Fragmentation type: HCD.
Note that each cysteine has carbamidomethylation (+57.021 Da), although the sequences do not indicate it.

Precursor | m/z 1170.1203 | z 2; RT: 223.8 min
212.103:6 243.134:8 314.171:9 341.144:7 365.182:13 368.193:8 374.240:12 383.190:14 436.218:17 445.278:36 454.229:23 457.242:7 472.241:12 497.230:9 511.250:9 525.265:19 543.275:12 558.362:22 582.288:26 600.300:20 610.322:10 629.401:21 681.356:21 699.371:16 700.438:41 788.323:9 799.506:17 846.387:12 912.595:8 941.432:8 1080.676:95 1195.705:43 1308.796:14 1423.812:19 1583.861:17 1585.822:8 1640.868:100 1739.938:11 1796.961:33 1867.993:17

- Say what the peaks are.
  y3	374.240
y4	445.278
y5	558.362
y6	629.401
y7	700.438
y8	799.506
y9	912.595
y11	1080.676
y12	1195.705
y13	1308.796
y14	1423.812
y15	1583.861
y16	1640.868
y17	1739.938
y18	1796.961
y19	1867.993
b2	243.134
b3	314.171
b5	472.241
b6	543.275
b7	600.300
b8	699.371
b4-H2O	383.190
b5-H2O	454.229
b6-H2O	525.265
b7-H2O	582.288
b8-H2O	681.356

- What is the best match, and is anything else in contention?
  ELASAAGVGCDIDPALVAAIANLK (prob. 99%)

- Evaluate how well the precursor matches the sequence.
  That is an error of +2.5 ppm, since the calculated m/z is 1170.1174.